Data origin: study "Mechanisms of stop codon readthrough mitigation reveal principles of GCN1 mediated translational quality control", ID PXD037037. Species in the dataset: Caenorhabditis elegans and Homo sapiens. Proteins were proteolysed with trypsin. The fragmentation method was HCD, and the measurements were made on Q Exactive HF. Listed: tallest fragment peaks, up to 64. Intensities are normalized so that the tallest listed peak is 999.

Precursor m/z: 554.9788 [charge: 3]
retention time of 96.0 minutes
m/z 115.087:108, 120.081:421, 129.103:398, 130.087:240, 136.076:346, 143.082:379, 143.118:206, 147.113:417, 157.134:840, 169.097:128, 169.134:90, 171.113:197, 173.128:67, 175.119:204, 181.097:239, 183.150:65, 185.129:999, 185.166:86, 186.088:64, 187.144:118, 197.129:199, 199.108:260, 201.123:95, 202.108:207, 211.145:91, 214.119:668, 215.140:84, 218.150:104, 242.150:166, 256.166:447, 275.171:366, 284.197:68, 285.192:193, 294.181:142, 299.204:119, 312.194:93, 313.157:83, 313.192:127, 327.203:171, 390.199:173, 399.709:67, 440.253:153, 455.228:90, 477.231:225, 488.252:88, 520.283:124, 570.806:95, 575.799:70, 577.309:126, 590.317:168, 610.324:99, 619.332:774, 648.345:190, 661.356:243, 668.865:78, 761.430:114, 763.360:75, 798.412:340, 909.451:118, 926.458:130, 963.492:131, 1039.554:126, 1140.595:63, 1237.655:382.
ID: IAAAVPTIQHALSN[+0.9840]GAK
Estimated probability: 99%
Close rivals: n/a
Modifications: deamidation on N14 | Formula: C73H123N21O23 | Theoretical neutral mass: 1661.9101 Da | Error: +2.7 ppm | Bond coverage: 14 of 16 | Protein's organism: Caenorhabditis elegans
Ion assignments: b2 at 185.129, a2 at 157.134, y12^2+ at 619.332, int(AAA) at 214.119, b3 at 256.166, y1 at 147.113, y1-H2O at 129.103, y12 at 1237.655, int(AA) at 143.082, y3 at 275.171, y8 at 798.412, int(PT) at 199.108, y7 at 661.356, y1-NH3 at 130.087, int(PT-H2O) at 181.097, y5 at 477.231, int(AV-CO) at 143.118, int(VP) at 197.129, int(AV) at 171.113, int(PTIQHA) at 648.345, y4 at 390.199, b4 at 327.203, y6 at 590.317, int(IQ) at 242.150, int(PTIQ) at 440.253, int(PTI-H2O) at 294.181, y10 at 1039.554, int(PTIQH) at 577.309, y10^2+ at 520.283, y9-NH3 at 909.451, int(TI-CO) at 187.144, int(AA-CO) at 115.087, y2 at 218.150, y12-H2O^2+ at 610.324, y2-NH3 at 201.123, y11^2+ at 570.806, int(PTI) at 312.194, y9-NH3^2+ at 455.228, int(VP-CO) at 169.134, int(TI) at 215.140, y13^2+ at 668.865, y8^2+ at 399.709, y11 at 1140.595